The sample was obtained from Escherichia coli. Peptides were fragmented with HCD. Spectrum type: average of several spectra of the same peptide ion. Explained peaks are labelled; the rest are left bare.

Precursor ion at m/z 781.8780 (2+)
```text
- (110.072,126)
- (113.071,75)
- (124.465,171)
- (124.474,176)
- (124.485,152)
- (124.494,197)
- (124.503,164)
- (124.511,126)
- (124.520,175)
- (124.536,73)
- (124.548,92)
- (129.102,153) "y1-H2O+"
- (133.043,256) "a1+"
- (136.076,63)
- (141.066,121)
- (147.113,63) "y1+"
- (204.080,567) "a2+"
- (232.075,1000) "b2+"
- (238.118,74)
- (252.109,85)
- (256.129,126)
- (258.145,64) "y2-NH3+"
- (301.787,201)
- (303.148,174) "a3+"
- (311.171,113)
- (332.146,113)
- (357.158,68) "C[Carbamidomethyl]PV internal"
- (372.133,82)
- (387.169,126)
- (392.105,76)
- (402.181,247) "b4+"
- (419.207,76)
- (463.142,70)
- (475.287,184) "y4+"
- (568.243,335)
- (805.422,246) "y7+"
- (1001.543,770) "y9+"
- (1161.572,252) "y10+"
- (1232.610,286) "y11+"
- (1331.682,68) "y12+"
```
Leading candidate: C[Carbamidomethyl]AVAC[Carbamidomethyl]PVGC[Carbamidomethyl]ISLQK
Conf.: 99%
Lower-ranked matches: none
Mods: carbamidomethylation on C1, carbamidomethylation on C5 and carbamidomethylation on C9; Bond coverage: 7 of 13; Taxon: Escherichia coli; Order taken from the database: C1-A2, P6-V7, G8-I10, S11-Q13